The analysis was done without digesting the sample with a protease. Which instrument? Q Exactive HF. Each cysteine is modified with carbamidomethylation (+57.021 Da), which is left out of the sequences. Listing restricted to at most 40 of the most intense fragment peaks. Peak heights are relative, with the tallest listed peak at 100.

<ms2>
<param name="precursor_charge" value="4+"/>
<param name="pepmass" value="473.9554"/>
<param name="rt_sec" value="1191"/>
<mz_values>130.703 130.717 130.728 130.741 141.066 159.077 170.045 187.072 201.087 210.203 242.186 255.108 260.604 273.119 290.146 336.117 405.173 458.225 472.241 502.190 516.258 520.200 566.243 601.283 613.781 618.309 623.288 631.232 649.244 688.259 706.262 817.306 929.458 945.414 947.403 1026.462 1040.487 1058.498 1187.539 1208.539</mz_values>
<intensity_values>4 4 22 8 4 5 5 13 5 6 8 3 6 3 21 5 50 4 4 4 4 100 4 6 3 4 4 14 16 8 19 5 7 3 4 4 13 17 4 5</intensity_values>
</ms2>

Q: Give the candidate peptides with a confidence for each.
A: IKDDEKEAEEGEDDRD
Confidence: firm
Could also be: -

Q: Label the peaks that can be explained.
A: EG-CO internal (159.077), EG internal (187.072), EA internal (201.087), b2+ (242.186), y4++ (260.604), y2-NH3+ (273.119), y2+ (290.146), y3+ (405.173), EKEA internal (458.225), b4+ (472.241), y4-H2O+ (502.190), y4+ (520.200), b5+ (601.283), b11-H2O++ (613.781), y5-H2O+ (631.232), y5+ (649.244), y6-H2O+ (688.259), y6+ (706.262), b8+ (929.458), b9-H2O+ (1040.487), b9+ (1058.498), b10+ (1187.539)

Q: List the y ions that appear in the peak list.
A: y2, y3, y4, y5 and y6.

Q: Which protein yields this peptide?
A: Heterogeneous nuclear ribonucleoprotein C-like 1 (HNRNPCL1, O60812), residues 270 to 285 (other genes whose proteins hold it: 1).

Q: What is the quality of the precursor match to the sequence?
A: The calculated m/z equals 473.9553; accordingly, the error equals +0.3 ppm.